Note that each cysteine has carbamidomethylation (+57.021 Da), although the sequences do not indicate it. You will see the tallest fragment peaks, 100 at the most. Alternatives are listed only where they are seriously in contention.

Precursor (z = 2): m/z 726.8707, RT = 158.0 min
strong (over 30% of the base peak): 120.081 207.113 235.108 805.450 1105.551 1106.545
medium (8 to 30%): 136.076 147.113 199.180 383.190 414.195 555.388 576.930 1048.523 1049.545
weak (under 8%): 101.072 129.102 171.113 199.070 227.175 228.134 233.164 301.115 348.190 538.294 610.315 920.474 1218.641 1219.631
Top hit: SFLGGADPAVDYLK (0.99)
Modifications: none | Molecular formula: C67H101N15O21 | Calculated monoisotopic mass: 1451.7296 Da | Share of listed intensity explained: 82% | Backbone bonds with an ion: 7 of 13 | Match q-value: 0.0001 | Neutral mass: 1451.727 Da
Peak assignments: 147.11 [y1], 538.29 [y4], 805.45 [y7], 920.47 [y8], 1048.52 [y10], 1105.55 [y11], 1218.64 [y12], 235.11 [b2], 348.19 [b3], 129.10 [y1-H2O], 207.11 [a2], 171.11 [internal LG], 228.13 [internal LGG], 301.12 [internal GGAD], 383.19 [internal DPAV], 120.08 [imm. F], 136.08 [imm. Y], 1106.55 [y11 iso1]

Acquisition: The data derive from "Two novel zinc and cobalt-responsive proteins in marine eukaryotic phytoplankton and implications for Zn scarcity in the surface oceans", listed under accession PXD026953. The sample: organism: Thalassiosira pseudonana; strain: CCMP1335; material: whole cells; treatment: zinc added (no cobalt); time: log phase; medium: EDTA-buffered trace metal seawater medium. Proteins were proteolysed with trypsin. Note that the instrument was Q Exactive.